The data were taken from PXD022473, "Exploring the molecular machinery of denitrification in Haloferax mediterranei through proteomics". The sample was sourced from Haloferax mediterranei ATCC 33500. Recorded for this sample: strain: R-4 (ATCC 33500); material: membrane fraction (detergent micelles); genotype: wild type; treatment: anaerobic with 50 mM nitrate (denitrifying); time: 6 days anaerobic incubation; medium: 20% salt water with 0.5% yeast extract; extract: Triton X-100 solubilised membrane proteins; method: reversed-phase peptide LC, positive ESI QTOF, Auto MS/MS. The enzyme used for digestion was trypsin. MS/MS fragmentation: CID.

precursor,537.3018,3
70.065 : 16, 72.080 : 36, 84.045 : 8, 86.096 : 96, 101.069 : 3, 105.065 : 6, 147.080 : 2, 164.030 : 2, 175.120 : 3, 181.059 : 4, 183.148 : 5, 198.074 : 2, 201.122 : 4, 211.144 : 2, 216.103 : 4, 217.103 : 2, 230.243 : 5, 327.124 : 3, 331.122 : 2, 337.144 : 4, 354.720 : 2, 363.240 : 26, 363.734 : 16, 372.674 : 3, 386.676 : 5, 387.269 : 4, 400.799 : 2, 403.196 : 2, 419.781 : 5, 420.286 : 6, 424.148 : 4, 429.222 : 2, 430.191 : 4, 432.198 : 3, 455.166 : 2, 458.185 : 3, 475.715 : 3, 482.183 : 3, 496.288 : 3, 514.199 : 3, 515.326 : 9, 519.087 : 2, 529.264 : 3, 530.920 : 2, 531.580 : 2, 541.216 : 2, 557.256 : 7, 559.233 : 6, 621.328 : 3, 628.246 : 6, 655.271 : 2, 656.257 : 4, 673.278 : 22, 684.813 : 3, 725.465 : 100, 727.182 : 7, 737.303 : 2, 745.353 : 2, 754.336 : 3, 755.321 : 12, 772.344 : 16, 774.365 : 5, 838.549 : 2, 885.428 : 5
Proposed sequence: SQDVENVIPIQVLR
Certainty: 99%
PTMs: none
Theoretical neutral mass: 1608.8835 Da
Explained intensity: 73%
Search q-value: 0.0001
From protein: Cytochrome B (petA, I3R7V4)
Taxon: Haloferax mediterranei
Neutral mass: 1608.884 Da
Stretches of unproven order: S1-D3, P9-I10, V12-L13
Peak labels:
70.065 : 16 imm(P), 72.080 : 36 imm(V), 84.045 : 8 imm(E-H2O), 86.096 : 96 imm(L/I), 101.069 : 3 unassigned, 105.065 : 6 unassigned, 147.080 : 2 unassigned, 164.030 : 2 unassigned, 175.120 : 3 y1, 181.059 : 4 unassigned, 183.148 : 5 int(IP-CO), 198.074 : 2 unassigned, 201.122 : 4 unassigned, 211.144 : 2 int(IP), 216.103 : 4 unassigned, 217.103 : 2 unassigned, 230.243 : 5 unassigned, 327.124 : 3 unassigned, 331.122 : 2 b3, 337.144 : 4 unassigned, 354.720 : 2 y6-NH3++, 363.240 : 26 y6++, 363.734 : 16 unassigned, 372.674 : 3 unassigned, 386.676 : 5 unassigned, 387.269 : 4 y3, 400.799 : 2 unassigned, 403.196 : 2 unassigned, 419.781 : 5 y7++, 420.286 : 6 unassigned, 424.148 : 4 unassigned, 429.222 : 2 unassigned, 430.191 : 4 b4, 432.198 : 3 unassigned, 455.166 : 2 unassigned, 458.185 : 3 int(DVEN), 475.715 : 3 unassigned, 482.183 : 3 unassigned, 496.288 : 3 unassigned, 514.199 : 3 unassigned, 515.326 : 9 y4, 519.087 : 2 unassigned, 529.264 : 3 unassigned, 530.920 : 2 unassigned, 531.580 : 2 unassigned, 541.216 : 2 unassigned, 557.256 : 7 unassigned, 559.233 : 6 b5, 621.328 : 3 unassigned, 628.246 : 6 unassigned, 655.271 : 2 b6-H2O, 656.257 : 4 b6-NH3, 673.278 : 22 b6, 684.813 : 3 unassigned, 725.465 : 100 y6, 727.182 : 7 unassigned, 737.303 : 2 unassigned, 745.353 : 2 unassigned, 754.336 : 3 b7-H2O, 755.321 : 12 b7-NH3, 772.344 : 16 b7, 774.365 : 5 unassigned, 838.549 : 2 y7, 885.428 : 5 b8